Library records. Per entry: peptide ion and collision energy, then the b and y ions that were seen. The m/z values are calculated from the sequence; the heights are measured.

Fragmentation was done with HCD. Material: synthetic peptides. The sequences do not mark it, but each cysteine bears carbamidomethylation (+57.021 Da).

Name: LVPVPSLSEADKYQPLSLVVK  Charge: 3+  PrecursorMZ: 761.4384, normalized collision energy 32
147.113 : 7 <y1>
213.160 : 14 <b2>
246.181 : 11 <y2>
310.213 : 3 <b3>
345.250 : 4 <y3>
378.255 : 2 <y7++>
458.334 : 2 <y4>
545.366 : 3 <y5>
680.895 : 3 <y12++>
745.417 : 3 <y13++>
755.503 : 22 <y7>
788.933 : 11 <y14++>
845.475 : 9 <y15++>
883.561 : 3 <y8>
888.991 : 11 <y16++>
912.991 : 1 <b17++>
937.517 : 100 <y17++>
987.051 : 5 <y18++>
1035.578 : 22 <y19++>
1046.625 : 9 <y9>
1174.719 : 3 <y10>
1289.746 : 4 <y11>
1360.783 : 4 <y12>
1489.826 : 2 <y13>
1576.858 : 2 <y14>

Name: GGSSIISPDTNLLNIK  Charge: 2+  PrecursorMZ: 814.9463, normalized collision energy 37
115.050 : 34 <b2>
147.113 : 34 <y1>
202.082 : 41 <b3>
260.197 : 30 <y2>
289.114 : 66 <b4>
374.240 : 75 <y3>
402.198 : 48 <b5>
487.324 : 95 <y4>
514.293 : 20 <y9++>
515.282 : 2 <b6>
557.809 : 2 <y10++>
600.408 : 36 <y5>
602.314 : 5 <b7>
714.451 : 20 <y6>
815.499 : 45 <y7>
930.525 : 20 <y8>
1027.578 : 100 <y9>
1114.610 : 93 <y10>
1227.694 : 45 <y11>
1340.778 : 2 <y12>

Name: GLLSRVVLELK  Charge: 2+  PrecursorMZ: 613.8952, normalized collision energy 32
147.113 : 39 <y1>
171.113 : 5 <b2>
260.197 : 57 <y2>
284.197 : 2 <b3>
363.237 : 3 <b7++>
371.229 : 8 <b4>
389.239 : 6 <y3>
419.779 : 3 <b8++>
484.300 : 4 <b9++>
502.324 : 7 <y4>
527.330 : 4 <b5>
528.842 : 4 <y9++>
585.384 : 2 <y10++>
601.392 : 2 <y5>
626.398 : 5 <b6>
700.460 : 2 <y6>
725.467 : 17 <b7>
838.551 : 22 <b8>
856.561 : 1 <y7>
943.594 : 5 <y8>
967.594 : 100 <b9>
1056.678 : 4 <y9>
1080.678 : 28 <b10>

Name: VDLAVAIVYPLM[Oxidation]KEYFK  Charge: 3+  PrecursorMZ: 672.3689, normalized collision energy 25
147.113 : 2 <y1>
215.103 : 30 <b2>
294.181 : 4 <y2>
328.187 : 28 <b3>
399.224 : 30 <b4>
498.292 : 12 <b5>
536.281 : 6 <y8++>
569.329 : 4 <b6>
617.812 : 16 <y9++>
667.347 : 18 <y10++>
723.889 : 32 <y11++>
759.407 : 100 <y12++>
808.941 : 80 <y13++>
844.460 : 70 <y14++>
901.002 : 78 <y15++>
958.516 : 48 <y16++>
1071.554 : 18 <y8>
1234.618 : 8 <y9>

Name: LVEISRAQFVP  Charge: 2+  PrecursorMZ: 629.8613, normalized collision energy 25
116.071 : 100 <y1>
213.160 : 33 <b2>
215.139 : 16 <y2>
342.202 : 14 <b3>
449.261 : 27 <b8++>
455.286 : 3 <b4>
522.795 : 95 <b9++>
572.330 : 17 <b10++>
698.420 : 3 <b6>
717.404 : 1 <y6>
769.457 : 3 <b7>
804.436 : 9 <y7>
897.515 : 25 <b8>
917.520 : 8 <y8>
1044.584 : 67 <b9>
1046.563 : 22 <y9>
1143.652 : 93 <b10>